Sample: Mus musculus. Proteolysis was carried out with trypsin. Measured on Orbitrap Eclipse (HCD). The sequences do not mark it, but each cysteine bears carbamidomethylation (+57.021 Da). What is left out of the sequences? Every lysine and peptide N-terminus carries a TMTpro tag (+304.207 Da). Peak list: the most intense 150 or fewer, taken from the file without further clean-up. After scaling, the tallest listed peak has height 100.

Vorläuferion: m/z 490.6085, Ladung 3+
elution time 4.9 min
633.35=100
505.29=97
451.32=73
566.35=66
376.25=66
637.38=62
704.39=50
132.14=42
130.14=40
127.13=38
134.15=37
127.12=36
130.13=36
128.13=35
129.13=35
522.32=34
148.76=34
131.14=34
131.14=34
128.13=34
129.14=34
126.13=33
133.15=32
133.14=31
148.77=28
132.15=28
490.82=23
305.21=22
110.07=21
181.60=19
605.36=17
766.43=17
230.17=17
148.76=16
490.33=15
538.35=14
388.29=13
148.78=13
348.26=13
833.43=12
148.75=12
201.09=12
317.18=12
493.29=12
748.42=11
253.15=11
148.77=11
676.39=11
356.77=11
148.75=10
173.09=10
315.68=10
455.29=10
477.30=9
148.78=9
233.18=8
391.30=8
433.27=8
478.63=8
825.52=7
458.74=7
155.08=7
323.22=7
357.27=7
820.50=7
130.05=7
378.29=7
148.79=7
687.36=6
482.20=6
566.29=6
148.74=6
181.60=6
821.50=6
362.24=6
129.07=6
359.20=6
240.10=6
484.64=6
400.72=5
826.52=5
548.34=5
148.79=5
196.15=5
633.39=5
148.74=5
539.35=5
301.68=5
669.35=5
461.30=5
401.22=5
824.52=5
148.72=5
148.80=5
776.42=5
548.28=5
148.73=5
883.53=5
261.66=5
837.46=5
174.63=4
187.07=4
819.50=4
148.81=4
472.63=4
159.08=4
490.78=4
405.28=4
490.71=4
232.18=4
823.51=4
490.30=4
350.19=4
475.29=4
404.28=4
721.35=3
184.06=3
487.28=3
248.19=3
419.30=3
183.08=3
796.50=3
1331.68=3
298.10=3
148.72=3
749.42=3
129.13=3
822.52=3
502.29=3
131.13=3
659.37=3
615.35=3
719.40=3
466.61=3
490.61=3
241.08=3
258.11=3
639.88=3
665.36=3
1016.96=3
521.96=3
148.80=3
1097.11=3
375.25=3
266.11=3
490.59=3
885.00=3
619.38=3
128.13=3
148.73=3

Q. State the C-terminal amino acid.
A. The residue is lysine (K).

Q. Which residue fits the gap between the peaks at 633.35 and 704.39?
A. The spacing of 71.04 matches alanine (A), whose residue mass is 71.04.

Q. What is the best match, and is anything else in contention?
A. AEQAEADK
Assignment confidence: 99%

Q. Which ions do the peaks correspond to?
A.
- 126.13: reporter
- 127.12: reporter
- 127.13: reporter
- 128.13: reporter
- 128.13: reporter
- 128.13: reporter
- 129.13: reporter
- 129.13: reporter
- 129.14: reporter
- 130.13: reporter
- 130.14: reporter
- 131.13: reporter
- 131.14: reporter
- 131.14: reporter
- 132.14: reporter
- 132.15: reporter
- 133.14: reporter
- 133.15: reporter
- 134.15: reporter
- 159.08: int. AD-CO
- 173.09: int. AE-CO
- 183.08: int. AE-H2O
- 187.07: int. AD
- 201.09: int. AE
- 240.10: int. EQ-H2O
- 258.11: int. EQ
- 305.21: intact tag
- 348.26: a1+
- 376.25: b1+
- 451.32: y1+
- 477.30: a2+
- 487.28: b2-H2O+
- 490.61: prec+++
- 505.29: b2+
- 548.34: y2-H2O+
- 566.35: y2+
- 605.36: a3+
- 615.35: b3-H2O+
- 619.38: y3-H2O+
- 633.35: b3+
- 637.38: y3+
- 676.39: a4+
- 687.36: b4-NH3+
- 704.39: b4+
- 748.42: y4-H2O+
- 749.42: y4-H2O+ iso1
- 766.43: y4+
- 833.43: b5+
- 837.46: y5+

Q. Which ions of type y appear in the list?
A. y1, y2, y3, y4 and y5.

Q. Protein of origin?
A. Tropomyosin beta chain (Tpm2, P58774), residues 22 to 29; it is shared, with other genes numbering 1.

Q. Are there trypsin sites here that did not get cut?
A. Count: 0.